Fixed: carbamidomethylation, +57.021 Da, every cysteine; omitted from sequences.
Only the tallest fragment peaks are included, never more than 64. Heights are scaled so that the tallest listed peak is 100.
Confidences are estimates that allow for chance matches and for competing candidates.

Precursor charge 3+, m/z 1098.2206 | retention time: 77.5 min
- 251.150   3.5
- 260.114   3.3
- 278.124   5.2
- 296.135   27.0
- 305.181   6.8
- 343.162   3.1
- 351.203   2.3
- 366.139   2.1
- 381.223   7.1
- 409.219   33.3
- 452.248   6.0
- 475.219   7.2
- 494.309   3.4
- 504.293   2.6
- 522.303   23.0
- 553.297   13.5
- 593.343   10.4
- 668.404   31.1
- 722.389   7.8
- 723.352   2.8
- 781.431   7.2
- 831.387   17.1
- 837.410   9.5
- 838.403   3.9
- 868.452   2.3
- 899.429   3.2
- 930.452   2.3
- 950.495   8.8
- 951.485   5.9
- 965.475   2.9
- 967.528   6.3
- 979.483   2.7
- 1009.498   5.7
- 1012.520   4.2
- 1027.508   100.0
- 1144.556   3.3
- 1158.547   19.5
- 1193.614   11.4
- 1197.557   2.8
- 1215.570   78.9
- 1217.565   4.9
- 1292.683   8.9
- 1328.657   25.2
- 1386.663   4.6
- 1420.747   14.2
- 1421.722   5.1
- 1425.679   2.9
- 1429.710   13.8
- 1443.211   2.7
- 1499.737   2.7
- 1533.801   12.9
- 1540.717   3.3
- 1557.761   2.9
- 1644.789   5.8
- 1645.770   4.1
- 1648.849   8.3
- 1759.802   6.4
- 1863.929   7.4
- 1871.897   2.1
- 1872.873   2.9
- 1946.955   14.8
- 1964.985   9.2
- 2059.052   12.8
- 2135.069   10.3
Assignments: HL internal 251.150, b3-H2O 278.124, b3 296.135, y3 305.181, DVQ internal 343.162, a4 381.223, b4 409.219, y4 452.248, PVYN[Deamidated] internal 475.219, a5 494.309, b5-H2O 504.293, b5 522.303, y5 553.297, b6 593.343, b7 722.389, y7 831.387, b8 837.410, b16(2+) 868.452, y8 930.452, b9 950.495, y9-H2O 1009.498, y9 1027.508, y10 1158.547, b11 1193.614, y11-H2O 1197.557, y11 1215.570, b12 1292.683, y12 1328.657, b13 1420.747, y13 1429.710, y14-NH3 1540.717, y14 1557.761, y15 1644.789, b15 1648.849, y16 1759.802, b17 1863.929, b18-H2O 1946.955, b18 1964.985, b20 2135.069
Peptide matches:
* ASHLIAEDLKDVQIDSQTLGMPVYN[Deamidated]TFTGK | 98%
Modified residues: deamidation on N25
Precursor mass error: +2.0 ppm
Explained intensity: 80%
Backbone bonds with an ion: 23 of 29
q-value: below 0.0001
Protein match: Fatty acid synthase subunit beta (SMACR_00840, A0A8S8ZKQ6)
Protein's organism: Sordaria macrospora
Residues the ladder does not order: A1-H3, K10-D11, Y24-N25, T28-K30

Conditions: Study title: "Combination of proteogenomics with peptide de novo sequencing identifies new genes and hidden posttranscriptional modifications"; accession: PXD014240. The sample comes from Sordaria macrospora. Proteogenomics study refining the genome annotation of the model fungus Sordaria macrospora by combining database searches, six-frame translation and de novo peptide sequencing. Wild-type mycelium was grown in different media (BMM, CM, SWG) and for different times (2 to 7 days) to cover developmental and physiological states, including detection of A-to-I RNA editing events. Sample details: strain: R19027 (wild type); genotype: wild type; genome: PRJNA391581; material: mycelium; time: 7 days; medium: BMM liquid medium; method: trypsin digestion, pH 8. Protein digestion was performed with trypsin.